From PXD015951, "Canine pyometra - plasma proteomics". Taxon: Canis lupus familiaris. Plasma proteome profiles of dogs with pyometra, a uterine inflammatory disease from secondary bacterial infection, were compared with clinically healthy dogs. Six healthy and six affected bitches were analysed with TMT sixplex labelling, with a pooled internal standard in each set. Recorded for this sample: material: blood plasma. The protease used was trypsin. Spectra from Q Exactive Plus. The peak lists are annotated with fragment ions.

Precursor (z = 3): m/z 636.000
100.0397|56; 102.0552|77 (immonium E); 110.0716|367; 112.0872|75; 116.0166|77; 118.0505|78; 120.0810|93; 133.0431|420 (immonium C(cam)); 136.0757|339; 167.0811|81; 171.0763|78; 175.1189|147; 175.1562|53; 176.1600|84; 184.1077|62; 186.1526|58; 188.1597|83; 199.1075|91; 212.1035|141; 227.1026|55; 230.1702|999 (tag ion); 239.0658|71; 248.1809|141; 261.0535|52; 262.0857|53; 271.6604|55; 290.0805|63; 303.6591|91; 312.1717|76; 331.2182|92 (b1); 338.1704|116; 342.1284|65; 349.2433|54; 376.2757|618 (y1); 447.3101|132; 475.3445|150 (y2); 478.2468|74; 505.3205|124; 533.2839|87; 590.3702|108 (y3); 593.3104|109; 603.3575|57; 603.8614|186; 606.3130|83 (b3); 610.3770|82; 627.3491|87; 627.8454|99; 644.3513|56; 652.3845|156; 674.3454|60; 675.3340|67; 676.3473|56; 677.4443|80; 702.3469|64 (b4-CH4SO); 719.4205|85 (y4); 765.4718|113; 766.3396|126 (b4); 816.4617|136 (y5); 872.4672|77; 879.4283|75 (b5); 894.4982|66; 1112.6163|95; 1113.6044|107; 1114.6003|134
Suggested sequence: [TMT6plex]-TM[Oxidation]QC[Carbamidomethyl]LPNPEDVK[TMT6plex]
Chance of being right: 99%
Modified residues: a TMT 6/10/11-plex tag on the N-terminus, oxidation on M2, carbamidomethylation on C4 and a TMT 6/10/11-plex tag on K12
Calculated monoisotopic mass: 1904.9742 Da
Explained intensity: 38%
Bond coverage: 9 of 11
Precursor neutral mass: 1904.978 Da